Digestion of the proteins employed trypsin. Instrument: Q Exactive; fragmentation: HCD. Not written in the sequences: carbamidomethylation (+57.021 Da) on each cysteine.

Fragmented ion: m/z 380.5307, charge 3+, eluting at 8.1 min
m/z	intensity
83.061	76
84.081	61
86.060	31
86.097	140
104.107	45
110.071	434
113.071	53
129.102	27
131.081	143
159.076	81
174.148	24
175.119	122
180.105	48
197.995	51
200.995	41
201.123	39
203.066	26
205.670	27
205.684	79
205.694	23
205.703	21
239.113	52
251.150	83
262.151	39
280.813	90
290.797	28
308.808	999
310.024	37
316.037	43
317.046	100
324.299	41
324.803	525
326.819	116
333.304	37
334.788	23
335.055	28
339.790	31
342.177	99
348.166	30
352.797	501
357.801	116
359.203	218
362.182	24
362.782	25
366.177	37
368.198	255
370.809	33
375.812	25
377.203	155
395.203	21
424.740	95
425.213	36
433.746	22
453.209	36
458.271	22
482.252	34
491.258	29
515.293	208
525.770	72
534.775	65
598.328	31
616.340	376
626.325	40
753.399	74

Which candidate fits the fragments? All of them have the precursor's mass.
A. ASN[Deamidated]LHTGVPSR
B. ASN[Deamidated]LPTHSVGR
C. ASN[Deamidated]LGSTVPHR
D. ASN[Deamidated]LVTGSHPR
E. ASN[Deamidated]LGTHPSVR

A, i.e. ASN[Deamidated]LHTGVPSR.

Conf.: confident
Peak annotations: 175.119 -> y1, 262.151 -> y2, 359.203 -> y3, 180.105 -> y3++, 458.271 -> y4, 515.293 -> y5, 616.340 -> y6, 753.399 -> y7, 377.203 -> y7++, 433.746 -> y8++, 491.258 -> y9++, 534.775 -> y10++, 159.076 -> b2, 342.177 -> y3-NH3, 598.328 -> y6-H2O, 368.198 -> y7-H2O++, 424.740 -> y8-H2O++, 482.252 -> y9-H2O++, 525.770 -> y10-H2O++, 131.081 -> a2, 203.066 -> int. SN[Deamidated], 239.113 -> int. HT, 251.150 -> int. LH, 366.177 -> int. N[Deamidated]LH, 395.203 -> int. HTGV, 453.209 -> int. SN[Deamidated]LH, 86.097 -> Imm-L/I, 110.071 -> Imm-H